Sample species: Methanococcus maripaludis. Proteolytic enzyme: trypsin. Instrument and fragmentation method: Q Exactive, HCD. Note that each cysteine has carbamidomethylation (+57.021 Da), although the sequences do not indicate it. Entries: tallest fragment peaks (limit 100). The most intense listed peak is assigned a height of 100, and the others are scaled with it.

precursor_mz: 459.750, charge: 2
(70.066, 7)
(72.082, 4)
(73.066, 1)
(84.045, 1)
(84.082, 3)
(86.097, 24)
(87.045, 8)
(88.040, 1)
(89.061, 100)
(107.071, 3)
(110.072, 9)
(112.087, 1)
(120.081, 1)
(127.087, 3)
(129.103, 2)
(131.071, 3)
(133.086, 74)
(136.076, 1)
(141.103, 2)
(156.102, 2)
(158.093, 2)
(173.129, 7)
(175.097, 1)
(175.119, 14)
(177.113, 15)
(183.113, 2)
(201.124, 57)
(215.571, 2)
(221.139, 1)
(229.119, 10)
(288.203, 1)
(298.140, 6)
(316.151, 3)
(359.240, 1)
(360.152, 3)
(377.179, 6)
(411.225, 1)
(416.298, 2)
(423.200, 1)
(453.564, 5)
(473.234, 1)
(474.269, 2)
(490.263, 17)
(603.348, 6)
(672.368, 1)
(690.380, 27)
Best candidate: DISIISDR, probability 99%
PTMs: none; Elemental formula: C38H67N11O15; Intensity explained: 41%; Backbone bonds with an ion: 5 of 7; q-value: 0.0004; From protein: Small ribosomal subunit protein eS24 (rps24e, P61193); Precursor neutral mass: 917.485 Da
Assignments: 201.124: a2 | 690.380: y6 | 86.097: imm. L/I | 490.263: y4 | 175.119: y1 | 229.119: b2 | 298.140: b3-H2O | 603.348: y5 | 377.179: y3 | 316.151: b3 | 360.152: y3-NH3 | 158.093: y1-NH3 | 88.040: a1 | 112.087: imm. R-NH3 | 473.234: y4-NH3 | 672.368: y6-H2O | 411.225: b4-H2O